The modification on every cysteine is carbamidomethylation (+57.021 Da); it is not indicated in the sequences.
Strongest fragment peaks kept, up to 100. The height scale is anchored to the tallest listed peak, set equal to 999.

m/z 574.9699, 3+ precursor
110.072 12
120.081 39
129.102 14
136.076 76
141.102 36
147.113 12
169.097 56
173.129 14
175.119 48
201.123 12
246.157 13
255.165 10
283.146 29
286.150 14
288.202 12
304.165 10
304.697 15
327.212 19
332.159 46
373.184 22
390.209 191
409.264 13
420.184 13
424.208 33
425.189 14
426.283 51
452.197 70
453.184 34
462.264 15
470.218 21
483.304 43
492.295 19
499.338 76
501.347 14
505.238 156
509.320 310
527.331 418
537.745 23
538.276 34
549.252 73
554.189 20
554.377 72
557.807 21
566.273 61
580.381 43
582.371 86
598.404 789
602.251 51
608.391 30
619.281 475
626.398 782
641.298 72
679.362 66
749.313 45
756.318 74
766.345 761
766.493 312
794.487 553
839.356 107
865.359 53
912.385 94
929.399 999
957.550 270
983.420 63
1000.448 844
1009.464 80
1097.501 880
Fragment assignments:
| m/z | ion |
|---|---|
| 175.119 | y1 |
| 390.209 | y3 |
| 505.238 | y4 |
| 619.281 | y5 |
| 766.345 | y6 |
| 929.399 | y7 |
| 1000.448 | y8 |
| 1097.501 | y9 |
| 549.252 | y9++ |
| 327.212 | b3 |
| 426.283 | b4 |
| 527.331 | b5 |
| 626.398 | b6 |
| 794.487 | b8 |
| 957.550 | b9 |
| 286.150 | y2-NH3 |
| 373.184 | y3-NH3 |
| 602.251 | y5-NH3 |
| 749.313 | y6-NH3 |
| 912.385 | y7-NH3 |
| 983.420 | y8-NH3 |
| 509.320 | b5-H2O |
| 255.165 | b5-H2O++ |
| 608.391 | b6-H2O |
| 304.697 | b6-H2O++ |
| 499.338 | a5 |
| 598.404 | a6 |
| 766.493 | a8 |
| 141.102 | int PA-CO |
| 169.097 | int PA |
| 173.129 | int VT-CO |
| 201.123 | int VT |
| 332.159 | int PAY |
| 120.081 | immonium F |
| 136.076 | immonium Y |
Leading candidate: RAVVTVPAYFNDSQR [confident, 99%]
Modifications: none; Chemical formula: C76H119N23O23; Error: +1.7 ppm; Matched intensity: 88%; Cleavages seen: 11 of 14

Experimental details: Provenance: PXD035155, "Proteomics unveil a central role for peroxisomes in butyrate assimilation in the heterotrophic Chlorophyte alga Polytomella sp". Sample: Polytomella sp. SAG 198.80. Sample details: strain: SAG 198.80; material: cells; medium: HAP medium with acetate (1 gC/L); time: exponential growth phase. The proteins were cleaved with trypsin. Spectra were acquired on Q Exactive HF.